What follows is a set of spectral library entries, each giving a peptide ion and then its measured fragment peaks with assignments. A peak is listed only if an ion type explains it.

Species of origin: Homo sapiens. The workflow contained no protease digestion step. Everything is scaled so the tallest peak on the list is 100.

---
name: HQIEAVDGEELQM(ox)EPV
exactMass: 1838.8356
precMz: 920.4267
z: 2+
productMz: [215.139, 242.150, 249.095, 259.075, 266.124, 276.101, 277.085, 326.171, 344.183, 361.200, 379.208, 405.144, 473.208, 491.217, 508.251, 518.227, 579.287, 601.265, 678.359, 739.837, 793.385, 979.442, 1108.489, 1221.578, 1349.645, 1496.671, 1561.710, 1625.711]
rel: [100, 4, 3, 6, 7, 5, 11, 5, 3, 2, 7, 5, 4, 4, 7, 5, 7, 4, 25, 5, 20, 20, 34, 25, 17, 15, 10, 27]
annotation: ["y2", "int(QI)", "b2-NH3", "int(M(ox)E-H2O)", "b2", "int(QM(ox))", "int(M(ox)E)", "y3-H2O", "y3", "b3-H2O", "b3", "int(QM(ox)E)", "y4-H2O", "y4", "b4", "int(ELQM(ox))", "b5", "y5-H2O", "b6", "b13-H2O++", "b7", "b9", "b10", "b11", "b12", "b13", "b14-CH4SO", "b14"]
Est. probability: 0.99